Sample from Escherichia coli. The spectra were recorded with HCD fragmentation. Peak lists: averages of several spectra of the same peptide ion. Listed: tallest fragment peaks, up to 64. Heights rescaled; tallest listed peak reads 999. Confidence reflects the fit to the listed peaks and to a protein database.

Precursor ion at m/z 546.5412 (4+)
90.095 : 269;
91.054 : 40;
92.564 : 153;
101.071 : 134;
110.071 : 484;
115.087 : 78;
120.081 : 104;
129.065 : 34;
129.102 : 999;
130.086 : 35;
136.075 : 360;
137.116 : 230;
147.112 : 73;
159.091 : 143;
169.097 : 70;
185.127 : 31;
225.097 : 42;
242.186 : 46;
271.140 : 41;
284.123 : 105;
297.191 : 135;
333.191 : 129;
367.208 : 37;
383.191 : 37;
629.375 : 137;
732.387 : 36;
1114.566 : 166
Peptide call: IKAAQYVASHPGEVCPAKWK (very likely)
Bonds covered: 6 of 19; Source protein: Alkyl hydroperoxide reductase C (ahpC, P0AE08); Location: 152-171; Protein's organism: Escherichia coli; Stretches of unproven order: I1-K2, A3-H10, P11-V14, P16-K18
Peak identities: 101.071 -> imm(Q), 110.071 -> imm(H), 129.102 -> y_1-H2O, 130.086 -> y_1-NH3, 136.075 -> imm(Y), 147.112 -> y_1, 159.091 -> imm(W), 242.186 -> b_2, 271.140 -> int. AAQ, 284.123 -> int. PGE, 297.191 -> int. PAK, 333.191 -> y_2, 383.191 -> int. PGEV, 629.375 -> y_5, 732.387 -> y_6, 1114.566 -> y_10